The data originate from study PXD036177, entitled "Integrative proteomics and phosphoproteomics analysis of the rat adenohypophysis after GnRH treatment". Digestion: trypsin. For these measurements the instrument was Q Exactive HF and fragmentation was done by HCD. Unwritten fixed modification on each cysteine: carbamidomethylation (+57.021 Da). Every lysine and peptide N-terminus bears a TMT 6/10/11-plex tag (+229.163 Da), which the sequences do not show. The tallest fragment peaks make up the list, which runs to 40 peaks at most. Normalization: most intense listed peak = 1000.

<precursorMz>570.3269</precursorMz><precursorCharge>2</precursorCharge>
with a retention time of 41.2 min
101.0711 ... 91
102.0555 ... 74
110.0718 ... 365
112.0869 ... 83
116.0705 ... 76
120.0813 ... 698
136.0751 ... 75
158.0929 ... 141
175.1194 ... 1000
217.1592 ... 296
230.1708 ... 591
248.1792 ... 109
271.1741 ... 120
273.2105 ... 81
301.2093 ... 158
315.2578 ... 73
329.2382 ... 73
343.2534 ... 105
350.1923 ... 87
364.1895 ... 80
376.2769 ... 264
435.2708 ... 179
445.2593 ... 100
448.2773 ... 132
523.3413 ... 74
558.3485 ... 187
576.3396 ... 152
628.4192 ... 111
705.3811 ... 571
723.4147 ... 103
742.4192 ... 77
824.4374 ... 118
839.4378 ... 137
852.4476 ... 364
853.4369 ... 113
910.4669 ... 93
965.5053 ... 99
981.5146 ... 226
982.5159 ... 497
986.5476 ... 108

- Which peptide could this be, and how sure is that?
  AFQEFIR
Certainty: 99%

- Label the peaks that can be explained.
  101.0711 imm Q
102.0555 imm E
112.0869 imm R-NH3
120.0813 imm F
158.0929 y1-NH3
175.1194 y1
230.1708 cleaved tag
271.1741 y2-NH3
273.2105 a1
301.2093 b1
435.2708 y3
448.2773 b2
576.3396 b3
705.3811 b4
839.4378 y6
852.4476 b5

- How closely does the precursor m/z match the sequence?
  From the calculated m/z, 570.3242, an error of +4.8 ppm follows.

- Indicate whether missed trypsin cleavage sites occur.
  None were missed.